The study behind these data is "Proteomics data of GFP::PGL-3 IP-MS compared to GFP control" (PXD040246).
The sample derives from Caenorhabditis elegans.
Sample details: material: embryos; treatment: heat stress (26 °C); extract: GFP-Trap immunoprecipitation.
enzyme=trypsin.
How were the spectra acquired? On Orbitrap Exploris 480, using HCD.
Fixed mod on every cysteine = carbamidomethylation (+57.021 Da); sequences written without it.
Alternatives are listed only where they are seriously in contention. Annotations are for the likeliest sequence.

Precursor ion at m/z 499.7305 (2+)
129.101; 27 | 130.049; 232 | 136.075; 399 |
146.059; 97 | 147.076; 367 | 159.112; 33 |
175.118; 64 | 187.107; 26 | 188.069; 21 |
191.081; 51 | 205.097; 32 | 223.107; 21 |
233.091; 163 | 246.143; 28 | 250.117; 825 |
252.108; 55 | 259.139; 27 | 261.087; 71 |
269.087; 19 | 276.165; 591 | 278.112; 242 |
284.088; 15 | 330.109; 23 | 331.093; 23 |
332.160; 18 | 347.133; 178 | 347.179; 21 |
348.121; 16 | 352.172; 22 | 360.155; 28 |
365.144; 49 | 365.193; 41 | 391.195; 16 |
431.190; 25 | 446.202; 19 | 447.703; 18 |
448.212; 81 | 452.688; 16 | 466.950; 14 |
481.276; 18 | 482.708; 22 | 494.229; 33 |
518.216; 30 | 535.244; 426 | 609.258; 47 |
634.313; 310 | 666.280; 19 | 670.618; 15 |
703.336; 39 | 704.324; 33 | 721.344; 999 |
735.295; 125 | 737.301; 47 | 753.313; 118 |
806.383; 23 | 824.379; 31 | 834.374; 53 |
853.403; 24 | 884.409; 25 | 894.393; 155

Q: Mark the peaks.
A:
  175.12 y1+ +R
  276.17 y2+ +T
  391.20 y3+ +D
  448.21 y4+ +G
  535.24 y5+ +S
  634.31 y6+ +V
  721.34 y7+ +S
  884.41 y8+ +Y
  278.11 b2+ +NY
  365.14 b3+ +S
  259.14 y2-NH3+
  431.19 y4-NH3+
  518.22 y5-NH3+
  703.34 y7-H2O+
  704.32 y7-NH3+
  352.17 y7-H2O++
  261.09 b2-NH3+
  347.13 b3-H2O+
  348.12 b3-NH3+
  446.20 b4-H2O+
  250.12 a2+
  159.11 int SV-CO
  187.11 int SV
  136.08 imm. Y

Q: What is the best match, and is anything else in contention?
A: NYSVSGDTR, confident